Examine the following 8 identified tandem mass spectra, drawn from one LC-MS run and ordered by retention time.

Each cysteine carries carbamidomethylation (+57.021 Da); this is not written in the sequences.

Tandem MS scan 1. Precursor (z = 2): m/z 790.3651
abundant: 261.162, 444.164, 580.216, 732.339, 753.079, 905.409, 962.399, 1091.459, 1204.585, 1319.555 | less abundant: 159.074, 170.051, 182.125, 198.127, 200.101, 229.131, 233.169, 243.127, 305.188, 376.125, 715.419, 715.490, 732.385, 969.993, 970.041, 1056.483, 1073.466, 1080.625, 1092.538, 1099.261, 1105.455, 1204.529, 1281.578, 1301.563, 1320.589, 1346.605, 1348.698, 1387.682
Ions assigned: 233.169 = a2; 261.162 = b2; 905.409 = y8; 962.399 = y9; 1073.466 = y10-H2O; 1091.459 = y10; 1204.529 = y11; 1301.563 = y12-H2O; 1319.555 = y12; 1346.605 = b12
Matches:
1. FLDLEGNEQDNASK	0.90
Formula: C66H102N18O27
Matched intensity: 39%
Bonds covered: 6 of 13
Order taken from the database: F1-L2, N7-A12, S13-K14

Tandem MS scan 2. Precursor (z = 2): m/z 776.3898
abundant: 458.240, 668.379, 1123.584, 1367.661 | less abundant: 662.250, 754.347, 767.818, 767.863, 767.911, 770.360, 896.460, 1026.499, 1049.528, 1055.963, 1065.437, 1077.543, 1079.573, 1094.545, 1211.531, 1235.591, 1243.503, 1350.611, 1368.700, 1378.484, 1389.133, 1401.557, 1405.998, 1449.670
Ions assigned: 458.240 = y4; 668.379 = y6; 767.863 = p-NH3²⁺; 770.360 = b7; 896.460 = y8; 1094.545 = b10; 1123.584 = y10; 1235.591 = y11-NH3; 1350.611 = y12-NH3; 1367.661 = y12
Matches:
1. ALDENLNNPLGPER	0.90
Formula: C65H106N20O24
Matched intensity: 58%
Bonds covered: 6 of 13
Order taken from the database: A1-L2, D3-E4, N5-L6, P9-L10, G11-R14

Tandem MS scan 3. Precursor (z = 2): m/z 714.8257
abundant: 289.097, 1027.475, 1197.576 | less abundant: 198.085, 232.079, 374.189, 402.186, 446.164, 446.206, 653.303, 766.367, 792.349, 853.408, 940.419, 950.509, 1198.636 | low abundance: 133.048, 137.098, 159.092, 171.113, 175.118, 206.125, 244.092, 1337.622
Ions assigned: 171.113 = int(GI); 175.118 = y1; 232.079 = b2; 289.097 = b3; 374.189 = a4; 402.186 = b4; 766.367 = y6; 853.408 = y7; 940.419 = y8; 1027.475 = y9; 1197.576 = y11
Matches:
1. ACGISSSIDSEFR	0.99
Formula: C58H93N17O23S
Matched intensity: 73%
Bonds covered: 7 of 12
Order taken from the database: A1-C2, I8-F12

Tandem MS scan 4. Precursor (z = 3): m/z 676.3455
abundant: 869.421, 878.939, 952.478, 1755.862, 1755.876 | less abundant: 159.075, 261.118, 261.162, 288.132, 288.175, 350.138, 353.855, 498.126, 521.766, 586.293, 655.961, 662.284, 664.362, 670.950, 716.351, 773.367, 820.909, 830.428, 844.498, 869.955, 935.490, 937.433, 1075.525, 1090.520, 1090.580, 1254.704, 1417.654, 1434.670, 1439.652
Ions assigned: 159.075 = b2; 586.293 = y4; 773.367 = y12²⁺; 869.421 = y14-H2O²⁺; 937.433 = y7; 1090.580 = b10; 1755.862 = y14
Matches:
1. TGIPLDEKVHTYSTYFR	0.90
Formula: C93H139N23O28
Matched intensity: 24%
Bonds covered: 5 of 16
Order taken from the database: T1-G2, P4-L5, D6-H10, T11-S13, T14-R17

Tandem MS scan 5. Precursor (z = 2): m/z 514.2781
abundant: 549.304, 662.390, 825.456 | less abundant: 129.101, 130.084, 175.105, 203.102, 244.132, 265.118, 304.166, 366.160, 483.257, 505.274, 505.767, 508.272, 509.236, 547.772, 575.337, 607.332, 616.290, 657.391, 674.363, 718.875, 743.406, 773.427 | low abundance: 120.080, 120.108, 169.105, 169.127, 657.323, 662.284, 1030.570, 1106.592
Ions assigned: 129.101 = y1-H2O; 130.084 = y1-NH3; 175.105 = a2; 203.102 = b2; 265.118 = int(TY); 366.160 = b3; 505.274 = p-H2O²⁺; 505.767 = p-NH3²⁺; 549.304 = y5; 662.390 = y6; 825.456 = y7
Matches:
1. TTYISALMK	0.90
Formula: C46H78N10O14S
Matched intensity: 61%
Bonds covered: 3 of 8
Order taken from the database: S5-K9

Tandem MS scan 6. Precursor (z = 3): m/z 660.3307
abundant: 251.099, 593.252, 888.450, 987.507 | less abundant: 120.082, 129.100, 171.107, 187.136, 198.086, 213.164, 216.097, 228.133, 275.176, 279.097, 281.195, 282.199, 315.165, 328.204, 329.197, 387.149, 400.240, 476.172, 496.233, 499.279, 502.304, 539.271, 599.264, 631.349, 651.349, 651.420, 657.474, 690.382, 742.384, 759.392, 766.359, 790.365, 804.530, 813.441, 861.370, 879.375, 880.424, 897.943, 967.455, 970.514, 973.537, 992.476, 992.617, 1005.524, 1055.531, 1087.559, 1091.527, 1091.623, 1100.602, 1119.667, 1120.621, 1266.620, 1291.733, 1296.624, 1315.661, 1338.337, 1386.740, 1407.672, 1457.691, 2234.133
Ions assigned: 198.086 = int(SQ-H2O); 216.097 = int(SQ); 228.133 = int(QV); 251.099 = a2; 275.176 = y2; 279.097 = b2; 315.165 = int(SQV); 387.149 = int(EQE); 476.172 = b4-H2O; 502.304 = y4; 593.252 = b5; 631.349 = y5; 742.384 = y6-NH3; 759.392 = y6; 861.370 = b8-H2O; 879.375 = b8; 888.450 = y7; 987.507 = y8; 992.476 = b9; 1091.527 = b10; 1100.602 = y9; 1315.661 = y11; 1386.740 = y12
Matches:
1. DYSQVASQIVEQENLQK	0.99
Formula: C84H135N23O32
Matched intensity: 54%
Bonds covered: 10 of 16
Order taken from the database: D1-Y2, S3-V5, S7-Q8, N14-L15, Q16-K17

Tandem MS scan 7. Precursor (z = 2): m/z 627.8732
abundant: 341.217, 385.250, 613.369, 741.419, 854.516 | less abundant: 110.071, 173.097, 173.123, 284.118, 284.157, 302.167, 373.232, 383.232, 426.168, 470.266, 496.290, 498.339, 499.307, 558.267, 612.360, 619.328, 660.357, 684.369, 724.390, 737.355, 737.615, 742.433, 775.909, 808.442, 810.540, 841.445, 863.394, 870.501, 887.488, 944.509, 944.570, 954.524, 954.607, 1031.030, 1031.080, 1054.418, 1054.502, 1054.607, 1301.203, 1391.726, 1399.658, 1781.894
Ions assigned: 284.157 = b3-H2O; 302.167 = b3; 341.217 = int(VIQ); 383.232 = b4-H2O; 385.250 = y3; 498.339 = y4; 613.369 = y5; 724.390 = y6-NH3; 741.419 = y6; 854.516 = y7; 870.501 = b8; 1054.607 = y9
Matches:
1. LSTVIQDLPLR	0.99
Formula: C56H99N15O17
Matched intensity: 43%
Bonds covered: 7 of 10
Order taken from the database: L1-S2, P9-R11

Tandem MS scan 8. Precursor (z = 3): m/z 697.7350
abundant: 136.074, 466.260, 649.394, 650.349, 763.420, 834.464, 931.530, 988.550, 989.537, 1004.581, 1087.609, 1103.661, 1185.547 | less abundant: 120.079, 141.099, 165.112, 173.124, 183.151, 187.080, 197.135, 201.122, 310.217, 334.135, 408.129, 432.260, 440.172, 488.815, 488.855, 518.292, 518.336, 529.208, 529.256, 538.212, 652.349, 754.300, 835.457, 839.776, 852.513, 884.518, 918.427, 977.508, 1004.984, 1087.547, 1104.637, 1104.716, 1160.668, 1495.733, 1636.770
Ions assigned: 120.079 = F immonium; 136.074 = Y immonium; 466.260 = y8²⁺; 518.292 = y4-NH3; 650.349 = y5; 763.420 = y6; 834.464 = y7; 835.457 = y15-NH3²⁺; 931.530 = y8; 988.550 = y9; 989.537 = y17²⁺; 1004.581 = b8; 1087.609 = y10; 1103.661 = b9; 1160.668 = b10
Matches:
1. IYKEFLPLVGPAIDIFQK	0.90
Formula: C103H159N21O25
Matched intensity: 52%
Bonds covered: 7 of 17
Order taken from the database: Y2-L8, D14-K18

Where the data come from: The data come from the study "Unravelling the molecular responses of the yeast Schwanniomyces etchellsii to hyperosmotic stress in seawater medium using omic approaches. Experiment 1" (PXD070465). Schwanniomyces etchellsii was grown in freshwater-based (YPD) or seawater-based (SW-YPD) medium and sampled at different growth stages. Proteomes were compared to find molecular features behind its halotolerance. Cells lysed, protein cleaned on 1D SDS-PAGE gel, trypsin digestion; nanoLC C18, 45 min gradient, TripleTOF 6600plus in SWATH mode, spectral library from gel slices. Proteins were proteolysed with trypsin. The peptides were measured on TripleTOF 6600+.